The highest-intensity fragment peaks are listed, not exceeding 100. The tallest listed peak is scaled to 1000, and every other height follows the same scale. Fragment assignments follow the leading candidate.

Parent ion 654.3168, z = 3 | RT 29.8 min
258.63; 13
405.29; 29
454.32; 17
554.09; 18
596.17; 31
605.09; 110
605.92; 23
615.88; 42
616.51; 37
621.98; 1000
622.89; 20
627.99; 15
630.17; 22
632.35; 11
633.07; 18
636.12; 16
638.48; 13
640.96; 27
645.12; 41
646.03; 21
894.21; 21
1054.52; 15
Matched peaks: y7-H3PO4^2+ = 405.29; p-H3PO4^3+ = 621.98; b10 = 1054.52
Best match: RADLNQGIGEPQS[+79.9663]PSRR (confidence 75%); else RADLNQGIGEPQSPS[+79.9663]RR (confidence 15%)
The doubt is over which residue is modified.
Protein's organism: Mus musculus | Neutral mass: 1959.929 Da

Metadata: Source organism: Mus musculus. Conditions of this sample: material: heart; extract: phosphopeptide enrichment (Fe-IMAC); method: LTQ Orbitrap Velos, CID ion trap MS/MS. Proteins were subjected to digestion with trypsin. Ions fragmented via CID. MS2 resolution: low (0.5 m/z tolerance).